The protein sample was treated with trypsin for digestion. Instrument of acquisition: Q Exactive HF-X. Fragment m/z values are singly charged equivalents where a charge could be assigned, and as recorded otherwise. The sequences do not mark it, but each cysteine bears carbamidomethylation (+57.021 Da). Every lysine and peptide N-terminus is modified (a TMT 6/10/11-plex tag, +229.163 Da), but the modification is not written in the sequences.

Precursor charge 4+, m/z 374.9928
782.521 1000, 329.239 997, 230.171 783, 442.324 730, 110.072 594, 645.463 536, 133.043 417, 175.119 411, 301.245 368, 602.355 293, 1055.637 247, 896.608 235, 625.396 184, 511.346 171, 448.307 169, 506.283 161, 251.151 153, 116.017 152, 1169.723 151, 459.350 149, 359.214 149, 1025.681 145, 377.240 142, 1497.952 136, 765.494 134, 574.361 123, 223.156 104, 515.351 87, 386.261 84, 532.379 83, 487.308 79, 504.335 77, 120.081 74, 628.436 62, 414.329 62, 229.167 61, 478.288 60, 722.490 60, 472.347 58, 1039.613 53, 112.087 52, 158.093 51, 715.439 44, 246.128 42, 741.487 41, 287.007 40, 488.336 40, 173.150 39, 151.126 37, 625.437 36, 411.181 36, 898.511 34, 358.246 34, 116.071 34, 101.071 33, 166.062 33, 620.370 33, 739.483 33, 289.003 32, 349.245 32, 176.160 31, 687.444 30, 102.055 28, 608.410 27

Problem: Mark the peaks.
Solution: {"y1 +R": 175.119, "y2 +K": 532.379, "y3 +L": 645.463, "y4 +H": 782.521, "y5(2+) +L": 448.307, "y6 +C": 1055.637, "b1 +V": 329.239, "b2 +L": 442.324, "b3 +C": 602.355, "b4 +L": 715.439, "y1-NH3": 158.093, "y2-NH3": 515.351, "y3-NH3": 628.436, "y4-NH3": 765.494, "a1": 301.245, "a2": 414.329, "a3": 574.361, "a4": 687.444, "internal LH-CO": 223.156, "internal LH": 251.151, "internal CLH": 411.181, "internal HLK": 608.410, "immonium H": 110.072, "immonium R-NH3": 112.087, "immonium C(cam)": 133.043, "tag ion": 230.171}

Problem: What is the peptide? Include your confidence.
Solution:
1. VLCLHLKR (confidence 99%)